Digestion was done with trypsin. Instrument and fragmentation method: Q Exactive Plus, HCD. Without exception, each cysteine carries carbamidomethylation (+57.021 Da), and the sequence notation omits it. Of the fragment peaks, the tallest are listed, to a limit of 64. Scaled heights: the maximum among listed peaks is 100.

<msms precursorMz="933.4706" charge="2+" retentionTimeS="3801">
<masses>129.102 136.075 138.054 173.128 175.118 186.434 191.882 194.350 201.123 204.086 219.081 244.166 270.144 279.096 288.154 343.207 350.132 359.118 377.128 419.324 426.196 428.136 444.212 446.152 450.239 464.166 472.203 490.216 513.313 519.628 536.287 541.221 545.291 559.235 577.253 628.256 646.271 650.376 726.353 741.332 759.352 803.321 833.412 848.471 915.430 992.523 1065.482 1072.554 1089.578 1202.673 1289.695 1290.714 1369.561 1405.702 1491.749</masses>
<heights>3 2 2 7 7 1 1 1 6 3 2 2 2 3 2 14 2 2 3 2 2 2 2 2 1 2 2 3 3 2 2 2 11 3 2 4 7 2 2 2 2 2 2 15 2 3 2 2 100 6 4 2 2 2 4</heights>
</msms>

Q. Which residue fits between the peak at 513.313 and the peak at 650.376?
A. Peak-to-peak difference 137.063; matches histidine (H), residue mass 137.059.

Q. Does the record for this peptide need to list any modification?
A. No, none to report.

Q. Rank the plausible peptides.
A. {"SLSSSDSLPGSPTHGLPAR": "very high, 98%"}

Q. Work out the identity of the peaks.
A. a2 at 173.128; y1 at 175.118; b2 at 201.123; b3-18 at 270.144; b3 at 288.154; y3 at 343.207; internal SSSD at 377.128; b5-18 at 444.212; y5 at 513.313; y11-18(2+) at 536.287; y11(2+) at 545.291; b6-18 at 559.235; b7-18 at 646.271; y6 at 650.376; b8-18 at 759.352; y17(2+) at 833.412; y8 at 848.471; y10 at 992.523; y11-17 at 1072.554; y11 at 1089.578; y13 at 1289.695; y15 at 1491.749

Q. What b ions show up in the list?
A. b2 and b3.

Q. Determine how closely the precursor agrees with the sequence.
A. By calculation the m/z is 933.4712, which means an error of -0.7 ppm.

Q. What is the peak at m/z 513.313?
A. m/z: 513.313 | Ion: y5 | Description: the last 5 residues (GLPAR), charge 1+

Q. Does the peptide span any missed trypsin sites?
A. None.